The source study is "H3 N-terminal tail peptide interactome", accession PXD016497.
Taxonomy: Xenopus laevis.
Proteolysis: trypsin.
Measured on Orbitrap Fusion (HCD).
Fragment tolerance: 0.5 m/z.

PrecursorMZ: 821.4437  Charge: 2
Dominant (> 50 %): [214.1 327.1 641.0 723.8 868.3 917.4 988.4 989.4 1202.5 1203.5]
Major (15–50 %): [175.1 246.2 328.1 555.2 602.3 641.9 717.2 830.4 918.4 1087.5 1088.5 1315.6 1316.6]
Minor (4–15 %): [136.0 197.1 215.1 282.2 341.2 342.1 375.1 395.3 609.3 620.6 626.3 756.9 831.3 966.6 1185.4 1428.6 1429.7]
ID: VNLLDVASLDQVEAR
Estimated probability: 99%
Monoisotopic mass: 1640.8733 Da
Mass error: -0.3 ppm
Share of listed intensity explained: 71%
Measured neutral mass: 1640.873 Da
Fragment matches: y1 at 175.1 | y2 at 246.2 | y3 at 375.1 | y5 at 602.3 | y6 at 717.2 | y7 at 830.4 | y8 at 917.4 | y9 at 988.4 | y10 at 1087.5 | y11 at 1202.5 | y12 at 1315.6 | y13 at 1428.6 | b2 at 214.1 | b3 at 327.1 | b5 at 555.2 | y11-NH3 at 1185.4 | b2-NH3 at 197.1 | a6 at 626.3 | y7 M+1 at 831.3 | y8 M+1 at 918.4 | y9 M+1 at 989.4 | y10 M+1 at 1088.5 | y11 M+1 at 1203.5 | y12 M+1 at 1316.6 | y13 M+1 at 1429.7